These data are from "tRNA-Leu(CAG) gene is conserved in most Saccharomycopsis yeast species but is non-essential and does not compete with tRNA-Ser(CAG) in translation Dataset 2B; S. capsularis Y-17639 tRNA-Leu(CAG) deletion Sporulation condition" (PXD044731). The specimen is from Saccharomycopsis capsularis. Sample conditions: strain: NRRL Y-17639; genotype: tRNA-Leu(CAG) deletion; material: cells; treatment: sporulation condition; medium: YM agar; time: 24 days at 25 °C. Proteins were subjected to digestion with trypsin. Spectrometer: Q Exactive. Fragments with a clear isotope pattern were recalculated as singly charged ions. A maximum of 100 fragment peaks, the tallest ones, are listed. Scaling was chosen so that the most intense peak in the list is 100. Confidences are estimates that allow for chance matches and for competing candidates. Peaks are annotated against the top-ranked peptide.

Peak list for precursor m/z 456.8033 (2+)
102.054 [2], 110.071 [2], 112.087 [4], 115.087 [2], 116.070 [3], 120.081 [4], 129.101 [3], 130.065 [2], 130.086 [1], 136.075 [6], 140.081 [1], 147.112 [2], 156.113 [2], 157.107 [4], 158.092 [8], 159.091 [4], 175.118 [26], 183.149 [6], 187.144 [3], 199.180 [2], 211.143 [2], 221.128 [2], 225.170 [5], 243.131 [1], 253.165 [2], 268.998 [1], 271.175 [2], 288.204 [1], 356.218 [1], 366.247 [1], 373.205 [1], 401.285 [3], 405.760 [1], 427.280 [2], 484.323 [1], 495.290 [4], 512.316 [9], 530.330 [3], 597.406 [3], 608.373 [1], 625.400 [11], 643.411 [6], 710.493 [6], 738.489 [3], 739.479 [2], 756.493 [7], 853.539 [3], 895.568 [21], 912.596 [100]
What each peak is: precursor at 912.596; y_1 at 175.118; b_5 at 625.400; b_4 at 512.316; y_1-NH3 at 158.092; y_6 at 756.493; y_5 at 643.411; a_6 at 710.493; immonium R-NH3 at 112.087; b_4-NH3 at 495.290; y_1-H2O at 157.107; b_6 at 738.489; y_3 at 401.285; a_5 at 597.406; y_4 at 530.330; y_2-NH3 at 271.175; immonium E at 102.054; b_2-NH3 at 253.165; a_4 at 484.323; b_3-NH3 at 366.247; internal LIE at 356.218; y_2 at 288.204; b_5-NH3 at 608.373
Proposed sequence: RLIELLR (50%); alternatively RLLEIIR (50%)
The sequence fits with Ile and with Leu.